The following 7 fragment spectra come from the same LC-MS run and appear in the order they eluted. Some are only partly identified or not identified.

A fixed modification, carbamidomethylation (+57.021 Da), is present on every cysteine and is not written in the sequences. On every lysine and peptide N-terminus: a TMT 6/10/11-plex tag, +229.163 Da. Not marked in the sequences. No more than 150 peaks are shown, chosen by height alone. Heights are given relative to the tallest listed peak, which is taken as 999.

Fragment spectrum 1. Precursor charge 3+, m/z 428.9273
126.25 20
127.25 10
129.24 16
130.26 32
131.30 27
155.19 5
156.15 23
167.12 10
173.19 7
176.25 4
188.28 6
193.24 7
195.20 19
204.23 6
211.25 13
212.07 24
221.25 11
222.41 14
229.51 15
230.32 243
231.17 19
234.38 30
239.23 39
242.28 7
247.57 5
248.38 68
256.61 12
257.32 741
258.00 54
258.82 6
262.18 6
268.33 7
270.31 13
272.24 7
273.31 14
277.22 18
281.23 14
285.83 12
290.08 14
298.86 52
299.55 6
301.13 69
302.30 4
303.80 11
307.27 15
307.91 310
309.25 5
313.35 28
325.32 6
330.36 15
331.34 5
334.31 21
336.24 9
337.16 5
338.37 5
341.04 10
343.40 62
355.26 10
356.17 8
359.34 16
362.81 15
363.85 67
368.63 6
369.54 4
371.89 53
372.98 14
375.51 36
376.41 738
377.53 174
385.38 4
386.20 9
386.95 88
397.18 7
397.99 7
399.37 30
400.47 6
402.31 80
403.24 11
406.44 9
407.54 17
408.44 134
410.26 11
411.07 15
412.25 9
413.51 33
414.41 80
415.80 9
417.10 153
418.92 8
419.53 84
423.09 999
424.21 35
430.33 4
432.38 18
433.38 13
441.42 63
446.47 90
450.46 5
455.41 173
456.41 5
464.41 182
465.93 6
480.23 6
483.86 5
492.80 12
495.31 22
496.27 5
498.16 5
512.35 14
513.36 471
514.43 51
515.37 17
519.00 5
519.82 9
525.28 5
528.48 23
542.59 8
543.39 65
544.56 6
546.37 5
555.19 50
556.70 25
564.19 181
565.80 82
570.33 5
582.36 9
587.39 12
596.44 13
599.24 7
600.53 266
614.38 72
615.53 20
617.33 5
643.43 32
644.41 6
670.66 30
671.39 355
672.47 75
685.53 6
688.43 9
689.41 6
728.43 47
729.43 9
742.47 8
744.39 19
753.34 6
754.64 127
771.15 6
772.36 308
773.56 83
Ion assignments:
  376.41 y1
  513.36 y2
  257.32 y2(2+)
  614.38 y3
  307.91 y3(2+)
  343.40 y4(2+)
  371.89 y5(2+)
  301.13 b1
  543.39 b3
  600.53 b4
  671.39 b5
  772.36 b6
  386.95 b6(2+)
  455.41 b7(2+)
  495.31 y2-18
  419.53 y6-18(2+)
  446.47 b7-18(2+)
  402.31 a2
  423.09 prec-18(3+)
  377.53 y1 M+1
  496.27 y2-18 M+1
  514.43 y2 M+1
  544.56 b3 M+1
  615.53 y3 M+1
  672.47 b5 M+1
  773.56 b6 M+1
First choice: AELGATHK (prob. 99%)
Mods: only the fixed ones | Error: -0.2 ppm

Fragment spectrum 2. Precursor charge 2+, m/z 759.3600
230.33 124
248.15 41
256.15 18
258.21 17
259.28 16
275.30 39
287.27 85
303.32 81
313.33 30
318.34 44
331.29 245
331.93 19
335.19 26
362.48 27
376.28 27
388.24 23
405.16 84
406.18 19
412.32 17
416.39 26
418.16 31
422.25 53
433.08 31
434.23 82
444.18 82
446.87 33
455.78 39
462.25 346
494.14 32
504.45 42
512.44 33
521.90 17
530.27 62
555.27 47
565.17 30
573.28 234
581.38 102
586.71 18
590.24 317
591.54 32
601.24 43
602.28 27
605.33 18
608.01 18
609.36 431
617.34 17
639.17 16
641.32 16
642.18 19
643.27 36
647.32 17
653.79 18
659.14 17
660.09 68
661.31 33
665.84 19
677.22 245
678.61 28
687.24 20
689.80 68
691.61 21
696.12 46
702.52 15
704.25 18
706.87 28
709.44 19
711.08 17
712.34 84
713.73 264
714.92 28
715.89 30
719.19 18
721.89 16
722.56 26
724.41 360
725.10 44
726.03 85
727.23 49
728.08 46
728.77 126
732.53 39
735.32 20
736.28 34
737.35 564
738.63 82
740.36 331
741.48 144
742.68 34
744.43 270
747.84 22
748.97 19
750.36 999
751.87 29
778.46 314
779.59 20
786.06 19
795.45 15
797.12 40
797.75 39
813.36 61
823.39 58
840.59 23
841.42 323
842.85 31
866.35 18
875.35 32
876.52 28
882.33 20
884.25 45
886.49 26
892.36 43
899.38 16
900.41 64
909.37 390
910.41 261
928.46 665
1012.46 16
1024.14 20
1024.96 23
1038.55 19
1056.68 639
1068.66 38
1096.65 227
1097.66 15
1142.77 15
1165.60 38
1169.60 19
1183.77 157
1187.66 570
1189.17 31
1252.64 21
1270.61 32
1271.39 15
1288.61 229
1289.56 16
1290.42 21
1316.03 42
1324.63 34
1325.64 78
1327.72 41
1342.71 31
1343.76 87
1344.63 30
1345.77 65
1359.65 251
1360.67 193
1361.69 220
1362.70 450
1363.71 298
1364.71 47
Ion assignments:
  335.19 y2
  422.25 y3
  590.24 y5
  677.22 y6
  778.46 y7
  909.37 y8
  1056.68 y9
  1187.66 y10
  331.29 b1
  462.25 b2
  609.36 b3
  740.36 b4
  841.42 b5
  928.46 b6
  1096.65 b8
  1343.76 b10
  405.16 y3-17
  573.28 y5-17
  892.36 y8-17
  444.18 b2-18
  823.39 b5-18
  1165.60 b9-18
  1325.64 b10-18
  303.32 a1
  434.23 a2
  581.38 a3
  712.34 a4
  750.36 prec-18(2+)
  406.18 y3-17 M+1
  741.48 b4 M+1
  779.59 y7 M+1
  1097.66 b8 M+1
  1344.63 b10 M+1
First choice: TMFMTSPASCR (prob. 99%)
Mods: only the fixed ones | Error: +1.0 ppm

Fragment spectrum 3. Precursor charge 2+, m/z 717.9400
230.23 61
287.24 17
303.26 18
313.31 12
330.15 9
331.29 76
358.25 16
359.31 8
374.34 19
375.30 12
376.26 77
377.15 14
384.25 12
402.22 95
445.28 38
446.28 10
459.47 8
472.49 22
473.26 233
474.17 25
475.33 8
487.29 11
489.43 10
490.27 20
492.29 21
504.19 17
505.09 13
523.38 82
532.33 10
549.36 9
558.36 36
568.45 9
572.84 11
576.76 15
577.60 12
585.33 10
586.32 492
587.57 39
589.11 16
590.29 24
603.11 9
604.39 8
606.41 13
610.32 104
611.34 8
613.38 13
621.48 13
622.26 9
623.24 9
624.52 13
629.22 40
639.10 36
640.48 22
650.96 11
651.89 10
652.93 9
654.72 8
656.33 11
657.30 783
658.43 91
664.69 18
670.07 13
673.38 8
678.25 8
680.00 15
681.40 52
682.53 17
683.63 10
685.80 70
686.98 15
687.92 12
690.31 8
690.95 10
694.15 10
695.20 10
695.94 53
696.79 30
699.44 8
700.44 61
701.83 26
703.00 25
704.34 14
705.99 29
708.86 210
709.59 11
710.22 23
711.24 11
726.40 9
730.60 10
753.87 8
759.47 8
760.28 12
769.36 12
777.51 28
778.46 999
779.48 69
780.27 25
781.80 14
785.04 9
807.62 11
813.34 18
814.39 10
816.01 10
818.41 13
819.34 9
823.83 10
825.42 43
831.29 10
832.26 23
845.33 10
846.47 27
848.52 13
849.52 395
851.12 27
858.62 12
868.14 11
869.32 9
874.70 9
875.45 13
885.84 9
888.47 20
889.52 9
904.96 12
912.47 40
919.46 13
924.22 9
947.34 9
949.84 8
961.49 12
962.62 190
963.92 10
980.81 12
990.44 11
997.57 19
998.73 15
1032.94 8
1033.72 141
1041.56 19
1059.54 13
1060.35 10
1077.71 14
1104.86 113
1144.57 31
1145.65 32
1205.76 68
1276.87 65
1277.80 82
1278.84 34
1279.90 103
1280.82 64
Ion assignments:
  376.26 y1
  523.38 y2
  610.32 y3
  681.40 y4
  778.46 y5
  849.52 y6
  962.62 y7
  1033.72 y8
  1104.86 y9
  331.29 b1
  402.22 b2
  473.26 b3
  586.32 b4
  657.30 b5
  825.42 b7
  912.47 b8
  445.28 a3
  558.36 a4
  708.86 prec-18(2+)
  377.15 y1 M+1
  474.17 b3 M+1
  611.34 y3 M+1
  658.43 b5 M+1
  682.53 y4 M+1
  779.48 y5 M+1
First choice: TAALAPASFK (prob. 99%)
Mods: only the fixed ones | Error: +0.5 ppm

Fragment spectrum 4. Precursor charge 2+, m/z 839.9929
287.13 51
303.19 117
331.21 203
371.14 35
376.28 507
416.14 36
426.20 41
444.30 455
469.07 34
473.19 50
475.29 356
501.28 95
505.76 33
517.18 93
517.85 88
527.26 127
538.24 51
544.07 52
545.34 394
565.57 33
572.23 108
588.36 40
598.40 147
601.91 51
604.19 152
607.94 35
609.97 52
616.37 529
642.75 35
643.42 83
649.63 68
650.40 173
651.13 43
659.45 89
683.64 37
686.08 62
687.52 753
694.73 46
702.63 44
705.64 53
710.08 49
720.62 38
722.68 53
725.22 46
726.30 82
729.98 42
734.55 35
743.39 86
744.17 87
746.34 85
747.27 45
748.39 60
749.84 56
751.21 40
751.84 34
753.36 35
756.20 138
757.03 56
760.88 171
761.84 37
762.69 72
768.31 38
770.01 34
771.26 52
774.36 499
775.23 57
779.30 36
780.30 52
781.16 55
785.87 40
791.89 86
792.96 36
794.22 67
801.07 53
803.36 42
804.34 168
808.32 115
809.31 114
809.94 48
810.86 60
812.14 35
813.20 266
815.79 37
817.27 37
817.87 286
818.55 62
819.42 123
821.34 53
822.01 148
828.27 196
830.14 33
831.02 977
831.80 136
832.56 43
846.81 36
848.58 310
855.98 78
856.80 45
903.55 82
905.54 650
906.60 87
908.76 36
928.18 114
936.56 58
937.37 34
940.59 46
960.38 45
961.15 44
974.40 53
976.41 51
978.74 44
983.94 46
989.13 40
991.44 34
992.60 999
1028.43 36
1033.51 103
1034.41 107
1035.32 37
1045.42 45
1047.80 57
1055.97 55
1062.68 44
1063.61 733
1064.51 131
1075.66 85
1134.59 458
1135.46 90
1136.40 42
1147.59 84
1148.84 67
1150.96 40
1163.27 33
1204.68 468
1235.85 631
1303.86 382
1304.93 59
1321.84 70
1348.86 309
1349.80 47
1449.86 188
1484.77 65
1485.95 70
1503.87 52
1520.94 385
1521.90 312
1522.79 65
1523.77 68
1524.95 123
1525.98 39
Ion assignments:
  376.28 y1
  475.29 y2
  848.58 y5
  905.54 y6
  992.60 y7
  1063.61 y8
  1134.59 y9
  1235.85 y10
  1348.86 y11
  331.21 b1
  444.30 b2
  545.34 b3
  616.37 b4
  687.52 b5
  774.36 b6
  1075.66 b9
  1204.68 b10
  1303.86 b11
  426.20 b2-18
  527.26 b3-18
  598.40 b4-18
  303.19 a1
  588.36 a4
  659.45 a5
  831.02 prec-18(2+)
  775.23 b6 M+1
  906.60 y6 M+1
  1064.51 y8 M+1
  1135.46 y9 M+1
  1304.93 b11 M+1
  1349.80 y11 M+1
First choice: TLTAASGPFEVK (prob. 99%)
Mods: only the fixed ones | Error: +0.3 ppm

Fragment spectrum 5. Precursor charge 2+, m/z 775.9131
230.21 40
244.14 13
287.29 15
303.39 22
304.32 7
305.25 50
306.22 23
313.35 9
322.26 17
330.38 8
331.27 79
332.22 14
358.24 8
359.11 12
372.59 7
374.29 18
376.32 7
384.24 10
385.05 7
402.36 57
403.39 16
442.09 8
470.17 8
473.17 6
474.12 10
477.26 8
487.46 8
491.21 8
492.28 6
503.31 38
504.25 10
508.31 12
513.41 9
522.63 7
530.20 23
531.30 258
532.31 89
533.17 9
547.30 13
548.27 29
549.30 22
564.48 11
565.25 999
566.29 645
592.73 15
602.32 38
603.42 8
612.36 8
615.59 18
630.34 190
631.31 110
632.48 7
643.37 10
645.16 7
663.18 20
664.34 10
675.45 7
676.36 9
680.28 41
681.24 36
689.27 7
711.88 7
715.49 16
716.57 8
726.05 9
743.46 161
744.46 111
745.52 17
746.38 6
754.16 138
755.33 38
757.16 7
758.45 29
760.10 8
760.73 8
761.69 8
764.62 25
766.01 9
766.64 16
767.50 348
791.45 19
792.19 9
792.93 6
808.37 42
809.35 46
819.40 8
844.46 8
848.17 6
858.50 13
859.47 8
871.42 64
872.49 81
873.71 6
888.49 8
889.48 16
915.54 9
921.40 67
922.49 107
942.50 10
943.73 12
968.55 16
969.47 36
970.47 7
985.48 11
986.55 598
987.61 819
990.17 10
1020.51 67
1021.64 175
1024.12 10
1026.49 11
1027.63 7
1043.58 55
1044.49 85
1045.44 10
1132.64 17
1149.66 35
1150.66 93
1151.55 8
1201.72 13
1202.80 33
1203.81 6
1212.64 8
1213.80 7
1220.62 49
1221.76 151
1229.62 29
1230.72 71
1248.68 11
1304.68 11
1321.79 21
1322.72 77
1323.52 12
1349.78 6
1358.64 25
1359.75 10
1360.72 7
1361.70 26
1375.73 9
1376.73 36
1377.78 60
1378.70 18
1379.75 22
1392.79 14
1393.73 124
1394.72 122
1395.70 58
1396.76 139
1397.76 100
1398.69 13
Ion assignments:
  565.25 y4
  680.28 y5
  808.37 y6
  921.40 y7
  1020.51 y8
  1149.66 y9
  1220.62 y10
  331.27 b1
  402.36 b2
  531.30 b3
  630.34 b4
  743.46 b5
  871.42 b6
  986.55 b7
  1043.58 b8
  1229.62 b9
  1376.73 b10
  305.25 y2-17
  548.27 y4-17
  969.47 b7-17
  1358.64 b10-18
  503.31 a3
  403.39 b2 M+1
  532.31 b3 M+1
  970.47 b7-17 M+1
  1359.75 b10-18 M+1
First choice: TAEVIQDGWFR (prob. 99%)
Mods: only the fixed ones | Error: +1.6 ppm

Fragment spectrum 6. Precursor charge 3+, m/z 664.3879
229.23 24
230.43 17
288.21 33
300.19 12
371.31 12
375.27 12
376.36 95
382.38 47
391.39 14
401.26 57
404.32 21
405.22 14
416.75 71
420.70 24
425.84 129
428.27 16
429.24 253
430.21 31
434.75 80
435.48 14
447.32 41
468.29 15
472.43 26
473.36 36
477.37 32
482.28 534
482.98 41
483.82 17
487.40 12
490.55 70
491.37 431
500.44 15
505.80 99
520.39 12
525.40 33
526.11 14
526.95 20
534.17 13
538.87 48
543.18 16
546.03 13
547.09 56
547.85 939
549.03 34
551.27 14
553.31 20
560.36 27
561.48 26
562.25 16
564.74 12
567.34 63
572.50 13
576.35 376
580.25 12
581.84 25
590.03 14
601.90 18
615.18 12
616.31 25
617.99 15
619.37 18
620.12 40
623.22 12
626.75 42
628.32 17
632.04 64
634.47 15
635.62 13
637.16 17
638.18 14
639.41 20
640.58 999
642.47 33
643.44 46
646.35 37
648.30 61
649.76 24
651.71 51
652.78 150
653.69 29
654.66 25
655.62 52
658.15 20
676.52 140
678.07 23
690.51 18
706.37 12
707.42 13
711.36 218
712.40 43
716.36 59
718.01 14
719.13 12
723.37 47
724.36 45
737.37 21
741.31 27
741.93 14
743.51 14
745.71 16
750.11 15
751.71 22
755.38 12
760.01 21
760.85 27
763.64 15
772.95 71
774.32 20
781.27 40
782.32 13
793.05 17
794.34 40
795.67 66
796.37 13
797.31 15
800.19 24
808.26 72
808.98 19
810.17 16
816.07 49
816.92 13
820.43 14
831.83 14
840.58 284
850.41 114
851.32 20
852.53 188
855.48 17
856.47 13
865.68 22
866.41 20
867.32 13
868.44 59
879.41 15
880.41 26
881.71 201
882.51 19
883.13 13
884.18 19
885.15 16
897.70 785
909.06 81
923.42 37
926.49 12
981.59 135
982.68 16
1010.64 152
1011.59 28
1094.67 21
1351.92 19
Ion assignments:
  288.21 y2
  472.43 y4
  640.58 y6
  711.36 y7
  840.58 y8
  897.70 y9
  1010.64 y10
  505.80 y10(2+)
  429.24 b3
  868.44 b8
  434.75 b8(2+)
  981.59 b9
  491.37 b9(2+)
  1094.67 b10
  547.85 b10(2+)
  576.35 b11(2+)
  676.52 b13(2+)
  852.53 b17(2+)
  909.06 b18(2+)
  525.40 y5-18
  850.41 b8-18
  482.28 b9-18(2+)
  430.21 b3 M+1
  712.40 y7 M+1
  851.32 b8-18 M+1
  982.68 b9 M+1
  1011.59 y10 M+1
First choice: AGAPPTGSLLGEAPAALLR (prob. 99%)
Mods: only the fixed ones | Error: +0.2 ppm

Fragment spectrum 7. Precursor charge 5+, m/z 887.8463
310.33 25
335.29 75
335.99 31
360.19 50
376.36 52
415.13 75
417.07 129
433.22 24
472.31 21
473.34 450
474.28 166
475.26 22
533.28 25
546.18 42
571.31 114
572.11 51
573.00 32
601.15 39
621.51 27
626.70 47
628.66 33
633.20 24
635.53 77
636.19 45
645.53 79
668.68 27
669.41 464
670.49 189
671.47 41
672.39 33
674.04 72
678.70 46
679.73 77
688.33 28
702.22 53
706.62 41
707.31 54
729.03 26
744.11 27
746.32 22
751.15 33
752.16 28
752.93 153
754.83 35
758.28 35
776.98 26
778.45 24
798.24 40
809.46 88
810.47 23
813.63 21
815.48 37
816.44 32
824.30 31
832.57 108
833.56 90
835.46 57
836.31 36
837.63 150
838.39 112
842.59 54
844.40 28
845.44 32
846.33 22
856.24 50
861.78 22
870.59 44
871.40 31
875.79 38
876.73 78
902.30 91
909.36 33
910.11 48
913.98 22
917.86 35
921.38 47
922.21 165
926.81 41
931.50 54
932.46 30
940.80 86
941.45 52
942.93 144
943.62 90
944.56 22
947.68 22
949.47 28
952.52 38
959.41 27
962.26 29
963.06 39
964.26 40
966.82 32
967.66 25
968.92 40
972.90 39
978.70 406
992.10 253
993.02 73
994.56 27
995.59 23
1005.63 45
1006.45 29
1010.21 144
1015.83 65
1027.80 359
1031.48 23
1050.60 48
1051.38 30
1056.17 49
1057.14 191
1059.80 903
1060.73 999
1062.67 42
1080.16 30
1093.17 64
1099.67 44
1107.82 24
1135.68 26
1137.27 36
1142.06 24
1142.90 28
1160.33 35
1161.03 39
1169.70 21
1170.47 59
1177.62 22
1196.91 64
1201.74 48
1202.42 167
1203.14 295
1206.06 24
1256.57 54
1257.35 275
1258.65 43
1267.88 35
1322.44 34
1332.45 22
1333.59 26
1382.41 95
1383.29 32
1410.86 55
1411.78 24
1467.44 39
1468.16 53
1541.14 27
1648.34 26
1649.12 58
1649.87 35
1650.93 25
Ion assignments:
  376.36 y1
  473.34 y2
  669.41 y4
  832.57 y5
  417.07 y5(2+)
  931.50 y6
  571.31 y8(2+)
  752.93 y11(2+)
  809.46 y12(2+)
  837.63 y13(2+)
  1010.21 b16(2+)
  1059.80 b17(2+)
  1202.42 b20(2+)
  474.28 y2 M+1
  670.49 y4 M+1
  932.46 y6 M+1
First choice: DAAGGWETFEM[+15.9949]ANHQQVPGMEMVGIFSQPIVYPVPK (prob. 80%); or DAAGGWETFEMANHQQVPGM[+15.9949]EMVGIFSQPIVYPVPK (prob. 5%); or DAAGGWETFEMANHQQVPGMEM[+15.9949]VGIFSQPIVYPVPK (prob. 5%)

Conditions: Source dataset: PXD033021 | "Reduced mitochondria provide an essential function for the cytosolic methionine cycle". Sample species: Paratrimastix pyriformis. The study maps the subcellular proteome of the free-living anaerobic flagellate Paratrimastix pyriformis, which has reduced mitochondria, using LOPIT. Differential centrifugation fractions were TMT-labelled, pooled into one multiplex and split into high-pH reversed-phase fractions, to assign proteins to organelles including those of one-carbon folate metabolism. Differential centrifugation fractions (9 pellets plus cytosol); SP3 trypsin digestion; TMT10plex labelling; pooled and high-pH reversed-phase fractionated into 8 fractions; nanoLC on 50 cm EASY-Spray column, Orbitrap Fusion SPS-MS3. Experimental condition: material: cells; tmt channels: differential centrifugation subcellular fractions (LOPIT). Protein digestion was performed with trypsin. How were the spectra acquired? On Orbitrap Fusion, using CID. Fragment m/z values are accurate only to about 0.5.